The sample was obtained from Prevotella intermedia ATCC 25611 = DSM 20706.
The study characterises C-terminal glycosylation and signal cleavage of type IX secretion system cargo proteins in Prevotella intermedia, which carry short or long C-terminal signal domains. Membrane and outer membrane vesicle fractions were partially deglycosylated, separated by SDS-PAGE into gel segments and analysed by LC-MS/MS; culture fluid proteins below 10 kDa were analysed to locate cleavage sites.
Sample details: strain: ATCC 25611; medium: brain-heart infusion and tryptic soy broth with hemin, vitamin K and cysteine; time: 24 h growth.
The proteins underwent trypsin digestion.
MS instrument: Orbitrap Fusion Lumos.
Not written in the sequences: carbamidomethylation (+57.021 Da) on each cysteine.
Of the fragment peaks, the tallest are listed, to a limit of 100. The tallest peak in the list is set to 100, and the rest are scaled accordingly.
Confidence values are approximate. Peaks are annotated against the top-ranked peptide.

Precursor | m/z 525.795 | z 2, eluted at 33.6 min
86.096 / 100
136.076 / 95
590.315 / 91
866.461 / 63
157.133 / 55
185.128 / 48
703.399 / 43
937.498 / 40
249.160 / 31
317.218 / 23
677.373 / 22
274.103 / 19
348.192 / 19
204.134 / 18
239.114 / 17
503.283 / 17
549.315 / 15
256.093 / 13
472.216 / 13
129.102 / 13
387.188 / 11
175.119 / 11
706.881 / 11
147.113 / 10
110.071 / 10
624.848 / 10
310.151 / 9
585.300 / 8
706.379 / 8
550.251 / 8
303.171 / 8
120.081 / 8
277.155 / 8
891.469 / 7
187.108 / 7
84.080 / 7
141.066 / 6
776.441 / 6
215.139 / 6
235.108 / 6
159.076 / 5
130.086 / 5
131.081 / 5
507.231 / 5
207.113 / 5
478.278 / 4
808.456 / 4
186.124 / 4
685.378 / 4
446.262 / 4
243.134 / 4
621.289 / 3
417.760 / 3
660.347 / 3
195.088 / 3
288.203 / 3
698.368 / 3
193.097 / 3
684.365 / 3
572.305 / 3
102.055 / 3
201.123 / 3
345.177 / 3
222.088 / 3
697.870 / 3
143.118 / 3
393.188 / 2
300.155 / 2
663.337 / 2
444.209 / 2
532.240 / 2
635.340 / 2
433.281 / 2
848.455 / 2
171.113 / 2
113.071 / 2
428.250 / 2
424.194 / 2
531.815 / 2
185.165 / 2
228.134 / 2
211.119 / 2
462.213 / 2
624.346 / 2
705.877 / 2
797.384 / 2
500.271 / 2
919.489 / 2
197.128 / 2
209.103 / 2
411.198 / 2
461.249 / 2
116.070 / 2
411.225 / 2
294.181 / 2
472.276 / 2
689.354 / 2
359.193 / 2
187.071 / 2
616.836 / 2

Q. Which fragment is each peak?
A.
y1 147.113
y2 204.134
y3 317.218
y4 446.262
y5 503.283
y6 590.315
y7 703.399
y8 866.461
y9 937.498
b2 185.128
b3 348.192
y1-H2O 129.102
y1-NH3 130.086
y2-H2O 186.124
y2-NH3 187.108
y4-H2O 428.250
y6-H2O 572.305
y8-H2O 848.455
y9-H2O 919.489
a2 157.133
int LG-CO 143.118
int GE-CO 159.076
int LG 171.113
int GE 187.071
int IS 201.123
int AY-CO 207.113
int EL-CO 215.139
int AY 235.108
int EL 243.134
int YI-CO 249.160
int SGE-H2O 256.093
int SGE 274.103
int YI 277.155
int GEL 300.155
int ISGE 387.188
immonium K-NH3 84.080
immonium L/I 86.096
immonium E 102.055
immonium Y 136.076

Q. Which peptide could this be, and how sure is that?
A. IAYISGELGK, probability 99%

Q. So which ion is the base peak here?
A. The ion observed at m/z 86.096 is immonium L/I. It represents the immonium ion of leucine or isoleucine.